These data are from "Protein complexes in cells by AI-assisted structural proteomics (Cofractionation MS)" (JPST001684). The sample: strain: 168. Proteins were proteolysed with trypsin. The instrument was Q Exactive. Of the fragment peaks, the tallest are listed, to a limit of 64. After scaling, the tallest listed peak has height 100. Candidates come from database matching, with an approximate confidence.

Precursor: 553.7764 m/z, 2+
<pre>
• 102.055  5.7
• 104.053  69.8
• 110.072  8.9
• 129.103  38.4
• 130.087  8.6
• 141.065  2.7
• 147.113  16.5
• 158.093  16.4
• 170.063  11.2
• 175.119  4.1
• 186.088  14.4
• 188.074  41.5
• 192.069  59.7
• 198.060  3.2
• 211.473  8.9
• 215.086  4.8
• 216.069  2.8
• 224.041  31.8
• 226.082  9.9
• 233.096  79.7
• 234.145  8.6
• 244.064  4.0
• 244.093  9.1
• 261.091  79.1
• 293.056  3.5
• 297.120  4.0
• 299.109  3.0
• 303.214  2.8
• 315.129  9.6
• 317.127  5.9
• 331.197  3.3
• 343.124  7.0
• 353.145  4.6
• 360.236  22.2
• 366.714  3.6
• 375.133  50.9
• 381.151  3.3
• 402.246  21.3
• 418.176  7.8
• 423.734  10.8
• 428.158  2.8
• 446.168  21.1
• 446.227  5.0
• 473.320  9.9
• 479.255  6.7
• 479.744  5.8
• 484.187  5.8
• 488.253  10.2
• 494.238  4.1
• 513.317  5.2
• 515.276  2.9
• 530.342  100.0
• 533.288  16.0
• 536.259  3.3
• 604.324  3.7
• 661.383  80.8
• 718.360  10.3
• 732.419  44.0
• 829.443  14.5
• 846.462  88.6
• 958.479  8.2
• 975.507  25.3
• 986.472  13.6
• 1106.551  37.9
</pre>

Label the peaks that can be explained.
102.055  imm(E)
104.053  imm(M)
129.103  y1-H2O
130.087  y1-NH3
147.113  y1
158.093  internal-NA-CO
186.088  internal-NA
226.082  internal-EN-H2O
233.096  a2
244.093  internal-EN
261.091  b2
297.120  internal-ENA-H2O
303.214  y2
315.129  internal-ENA
317.127  internal-NAM
331.197  y6++
360.236  y3
366.714  y7++
375.133  b3
418.176  a4
423.734  y8++
428.158  b4-H2O
446.168  b4
473.320  y4
479.255  y9-H2O++
479.744  y9-NH3++
488.253  y9++
513.317  y5-NH3
530.342  y5
661.383  y6
732.419  y7
829.443  y8-NH3
846.462  y8
958.479  y9-NH3
975.507  y9
1106.551  precursor

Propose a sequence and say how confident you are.
MENAMGLGRK - 0.99

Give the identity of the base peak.
The peak at m/z 530.342 is y5: the last 5 residues (GLGRK), charge 1+.

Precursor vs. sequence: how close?
That is an error of +0.9 ppm, since the calculated m/z is 553.7759.